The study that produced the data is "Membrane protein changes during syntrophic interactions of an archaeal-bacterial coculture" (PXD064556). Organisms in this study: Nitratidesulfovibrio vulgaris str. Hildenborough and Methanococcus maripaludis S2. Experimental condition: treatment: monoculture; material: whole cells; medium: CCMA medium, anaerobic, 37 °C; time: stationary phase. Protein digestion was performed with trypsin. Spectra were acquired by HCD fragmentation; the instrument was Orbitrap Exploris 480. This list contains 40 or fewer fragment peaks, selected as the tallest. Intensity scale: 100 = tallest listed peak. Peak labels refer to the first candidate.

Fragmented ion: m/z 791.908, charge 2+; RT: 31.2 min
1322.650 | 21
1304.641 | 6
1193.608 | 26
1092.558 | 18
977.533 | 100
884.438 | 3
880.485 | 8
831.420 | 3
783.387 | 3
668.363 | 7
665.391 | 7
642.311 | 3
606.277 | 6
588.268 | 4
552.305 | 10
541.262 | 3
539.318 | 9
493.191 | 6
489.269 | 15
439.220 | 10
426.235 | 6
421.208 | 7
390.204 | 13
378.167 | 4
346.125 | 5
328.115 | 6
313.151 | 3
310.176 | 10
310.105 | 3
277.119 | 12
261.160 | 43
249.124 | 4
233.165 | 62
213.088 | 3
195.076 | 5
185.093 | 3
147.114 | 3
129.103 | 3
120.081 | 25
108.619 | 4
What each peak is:
147.114 → y1
310.176 → y2
439.220 → y3
552.305 → y4
665.391 → y5
880.485 → y8
977.533 → y9
489.269 → y9^2
1092.558 → y10
1193.608 → y11
1322.650 → y12
261.160 → b2
390.204 → b3
606.277 → b5
129.103 → y1-H2O
421.208 → y3-H2O
1304.641 → y12-H2O
588.268 → b5-H2O
233.165 → a2
783.387 → precursor-NH3^2
185.093 → internal PS
213.088 → internal DP
249.124 → internal FE-CO
277.119 → internal FE
313.151 → internal PSGA
328.115 → internal ETD-H2O
346.125 → internal ETD
378.167 → internal FET
426.235 → internal PSGAL
493.191 → internal FETD
539.318 → internal PSGALI
120.081 → Imm-F
Candidate: LFETDPSGALIEYK
Confidence in the match: confident
Alternatives: none in contention
Elemental formula: C73H111N15O24; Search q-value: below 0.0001; Protein match: Proteasome subunit alpha (psmA, Q6M0L9); Position in protein: 150-163; Residues the ladder does not order: L1-F2, S7-A9